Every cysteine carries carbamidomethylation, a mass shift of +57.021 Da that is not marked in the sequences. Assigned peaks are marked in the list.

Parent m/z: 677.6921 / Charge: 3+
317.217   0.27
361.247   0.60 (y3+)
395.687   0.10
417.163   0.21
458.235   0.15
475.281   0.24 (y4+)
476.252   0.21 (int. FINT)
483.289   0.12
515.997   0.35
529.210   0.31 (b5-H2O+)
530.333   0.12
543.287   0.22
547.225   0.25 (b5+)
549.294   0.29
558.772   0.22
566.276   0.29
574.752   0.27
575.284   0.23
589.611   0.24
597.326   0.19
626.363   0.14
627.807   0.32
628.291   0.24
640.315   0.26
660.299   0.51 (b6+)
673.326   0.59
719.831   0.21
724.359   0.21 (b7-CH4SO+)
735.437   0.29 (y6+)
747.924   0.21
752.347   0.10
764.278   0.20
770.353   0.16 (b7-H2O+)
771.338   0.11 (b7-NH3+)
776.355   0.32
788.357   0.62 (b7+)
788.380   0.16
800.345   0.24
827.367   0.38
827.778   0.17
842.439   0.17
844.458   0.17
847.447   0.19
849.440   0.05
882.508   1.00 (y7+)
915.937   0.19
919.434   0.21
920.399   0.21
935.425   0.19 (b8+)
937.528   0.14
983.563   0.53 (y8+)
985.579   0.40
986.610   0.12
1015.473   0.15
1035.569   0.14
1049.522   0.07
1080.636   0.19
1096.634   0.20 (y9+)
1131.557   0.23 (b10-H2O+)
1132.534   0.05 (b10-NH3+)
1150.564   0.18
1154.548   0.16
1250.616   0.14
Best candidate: TPM[Oxidation]SNLQFLTFFINTIK
Probability: 99%
Modified residues: oxidation on M3
Elemental formula: C95H147N21O26S
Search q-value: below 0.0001
Precursor neutral mass: 2030.054 Da
Stretches of unproven order: T1-N5, F12-I13, T15-K17

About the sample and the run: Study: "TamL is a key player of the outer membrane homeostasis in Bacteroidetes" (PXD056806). Taxon: Flavobacterium johnsoniae. Recorded for this sample: medium: CYE medium. The peptides come from proteins digested with trypsin. Mass spectrometer used: timsTOF Pro.